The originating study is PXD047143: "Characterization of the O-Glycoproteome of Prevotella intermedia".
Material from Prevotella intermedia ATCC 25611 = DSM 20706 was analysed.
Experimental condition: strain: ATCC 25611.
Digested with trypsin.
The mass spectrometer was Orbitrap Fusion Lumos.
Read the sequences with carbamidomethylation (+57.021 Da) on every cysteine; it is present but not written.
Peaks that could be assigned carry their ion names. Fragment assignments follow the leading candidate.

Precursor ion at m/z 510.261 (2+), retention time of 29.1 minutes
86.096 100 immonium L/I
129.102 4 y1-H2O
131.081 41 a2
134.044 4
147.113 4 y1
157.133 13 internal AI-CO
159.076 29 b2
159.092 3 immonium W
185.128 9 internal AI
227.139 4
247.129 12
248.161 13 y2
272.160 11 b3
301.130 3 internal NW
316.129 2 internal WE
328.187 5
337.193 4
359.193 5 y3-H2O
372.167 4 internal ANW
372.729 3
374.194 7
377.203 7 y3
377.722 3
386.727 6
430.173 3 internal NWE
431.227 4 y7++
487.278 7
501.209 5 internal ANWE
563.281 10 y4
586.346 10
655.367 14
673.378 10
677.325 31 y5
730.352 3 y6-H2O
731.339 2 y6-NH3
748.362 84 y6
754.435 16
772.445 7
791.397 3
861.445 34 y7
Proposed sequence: SAIANWETK [firm, 99%]
Modifications: none
Calculated monoisotopic mass: 1018.5084 Da
Explained intensity: 79%
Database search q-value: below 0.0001
Taxon: Prevotella intermedia
Observed mass: 1018.507 Da
Residues whose order the peaks leave open: S1-A2
Probable second peptide in the scan: VHHLVSVID, 2+, precursor 509.79. Ions: 134.04 y1; 247.13 y2; 374.19 b3; 487.28 b4; 586.35 b5; 673.38 b6; 772.45 b7